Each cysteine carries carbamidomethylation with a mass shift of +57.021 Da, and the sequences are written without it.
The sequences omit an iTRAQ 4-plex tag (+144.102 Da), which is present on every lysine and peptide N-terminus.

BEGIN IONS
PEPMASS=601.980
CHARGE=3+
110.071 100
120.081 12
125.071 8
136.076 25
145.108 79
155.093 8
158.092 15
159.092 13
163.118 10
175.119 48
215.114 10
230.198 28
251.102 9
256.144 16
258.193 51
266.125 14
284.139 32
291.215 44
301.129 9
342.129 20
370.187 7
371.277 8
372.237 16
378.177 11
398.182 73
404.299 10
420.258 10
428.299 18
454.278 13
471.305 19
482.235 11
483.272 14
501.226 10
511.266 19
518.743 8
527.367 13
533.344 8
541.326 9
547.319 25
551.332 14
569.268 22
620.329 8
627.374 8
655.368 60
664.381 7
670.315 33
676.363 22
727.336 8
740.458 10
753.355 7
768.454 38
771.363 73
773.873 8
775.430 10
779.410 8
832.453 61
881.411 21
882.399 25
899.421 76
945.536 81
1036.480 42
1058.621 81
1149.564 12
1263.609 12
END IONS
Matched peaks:
- y1 +R, 175.119
- y4 +SYG, 482.235
- y5 +S, 569.268
- y6 +T, 670.315
- y7 +T, 771.363
- y8 +Q, 899.421
- y9 +H, 1036.480
- y9 2+, 518.743
- y10 +L, 1149.564
- y11 +N, 1263.609
- y13 2+ +PW, 773.873
- b1 +L, 258.193
- b3 +PW, 541.326
- b4 +N, 655.368
- b5 +L, 768.454
- y1-NH3, 158.092
- y2-NH3, 215.114
- y3-NH3, 378.177
- y7-H2O, 753.355
- y8-H2O, 881.411
- y8-NH3, 882.399
- a1, 230.198
- a4, 627.374
- a5, 740.458
- int SY, 251.102
- int PW-CO, 256.144
- int HQ, 266.125
- int PW, 284.139
- int WN, 301.129
- int PWN, 398.182
- int PWNL, 511.266
- imm. H, 110.071
- imm. Y, 136.076
- imm. W, 159.092
- whole tag, 145.108
Candidate peptides:
#1 LPWNLHQTTSSYGR 99%
Elemental formula: C78[13C]3H122N23[15N]O23; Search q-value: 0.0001; Protein's organism: Mus musculus; Cleavage: one end was not made by the enzyme

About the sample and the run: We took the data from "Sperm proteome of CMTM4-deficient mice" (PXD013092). The specimen is from Mus musculus. Recorded for this sample: material: sperm; itraq mix: Cmtm4 knockout and wild type. The digest was prepared with trypsin. Source instrument: Q Exactive.